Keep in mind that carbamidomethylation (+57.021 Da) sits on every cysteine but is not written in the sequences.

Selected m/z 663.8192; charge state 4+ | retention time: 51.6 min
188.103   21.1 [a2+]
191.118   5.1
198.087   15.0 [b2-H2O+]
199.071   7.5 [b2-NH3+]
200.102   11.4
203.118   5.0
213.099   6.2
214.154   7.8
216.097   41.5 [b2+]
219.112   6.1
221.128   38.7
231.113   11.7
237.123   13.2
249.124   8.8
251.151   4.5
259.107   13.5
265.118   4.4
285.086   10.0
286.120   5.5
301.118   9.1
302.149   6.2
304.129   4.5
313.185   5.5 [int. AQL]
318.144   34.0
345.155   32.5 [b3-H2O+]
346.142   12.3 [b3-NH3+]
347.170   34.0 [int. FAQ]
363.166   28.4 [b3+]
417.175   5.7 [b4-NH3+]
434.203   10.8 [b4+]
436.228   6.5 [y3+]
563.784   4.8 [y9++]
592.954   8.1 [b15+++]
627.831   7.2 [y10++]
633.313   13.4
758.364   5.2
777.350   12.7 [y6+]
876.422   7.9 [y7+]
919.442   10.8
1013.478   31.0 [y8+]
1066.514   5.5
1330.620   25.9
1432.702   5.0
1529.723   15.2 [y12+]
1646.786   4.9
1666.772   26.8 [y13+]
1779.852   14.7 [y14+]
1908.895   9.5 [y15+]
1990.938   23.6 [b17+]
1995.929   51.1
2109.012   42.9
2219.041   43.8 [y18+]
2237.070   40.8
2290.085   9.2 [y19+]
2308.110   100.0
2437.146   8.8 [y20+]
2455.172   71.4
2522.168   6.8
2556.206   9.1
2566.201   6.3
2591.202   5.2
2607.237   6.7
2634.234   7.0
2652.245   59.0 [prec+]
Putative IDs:
#1 NTFAQLS[Dehydrated]ELHCDKLHVDPENFR: 50%
#2 NTFAQLSE[Dehydrated]LHCDKLHVDPENFR: 20%
Localization is not certain.

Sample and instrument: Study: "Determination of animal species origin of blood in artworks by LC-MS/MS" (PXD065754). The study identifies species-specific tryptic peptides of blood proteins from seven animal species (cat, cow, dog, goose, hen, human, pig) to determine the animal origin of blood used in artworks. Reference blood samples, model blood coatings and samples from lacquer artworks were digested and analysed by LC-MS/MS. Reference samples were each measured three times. Experimental condition: extract: tryptic peptide digest. Peptides were produced with trypsin as the protease. The instrument used was timsTOF HT.